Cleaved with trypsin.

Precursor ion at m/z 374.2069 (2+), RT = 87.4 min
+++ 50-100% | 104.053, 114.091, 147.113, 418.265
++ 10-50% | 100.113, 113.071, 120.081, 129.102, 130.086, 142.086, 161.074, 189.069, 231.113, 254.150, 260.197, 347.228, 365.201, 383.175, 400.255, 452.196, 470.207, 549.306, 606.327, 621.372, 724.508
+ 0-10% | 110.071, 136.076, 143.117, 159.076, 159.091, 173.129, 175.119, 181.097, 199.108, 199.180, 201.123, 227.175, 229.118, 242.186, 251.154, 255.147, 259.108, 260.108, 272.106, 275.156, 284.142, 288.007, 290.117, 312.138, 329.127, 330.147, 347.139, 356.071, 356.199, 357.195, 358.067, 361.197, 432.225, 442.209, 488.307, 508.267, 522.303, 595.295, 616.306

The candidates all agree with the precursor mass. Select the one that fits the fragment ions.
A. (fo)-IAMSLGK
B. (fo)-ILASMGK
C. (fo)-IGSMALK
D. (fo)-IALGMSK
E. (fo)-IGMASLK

E
Matched b and y ions per candidate: 3 for A, 3 for B, 7 for C, 3 for D and 10 for E.

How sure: strong, 85%
Peak labels:
mz,ion
104.053,Imm-M
114.091,a1
129.102,y1-H2O
130.086,y1-NH3
142.086,b1
147.113,y1
159.076,int AS
161.074,int GM-CO
181.097,b2-H2O
189.069,int GM
199.108,b2
201.123,y4-NH3^2+
242.186,y2-H2O
260.108,int GMA
260.197,y2
272.106,int MAS-H2O
275.156,y5^2+
290.117,int MAS
312.138,b3-H2O
330.147,b3
347.139,int GMAS
347.228,y3
365.201,parent-H2O^2+
383.175,b4-H2O
400.255,y4-H2O
418.265,y4
470.207,b5-H2O
549.306,y5
606.327,y6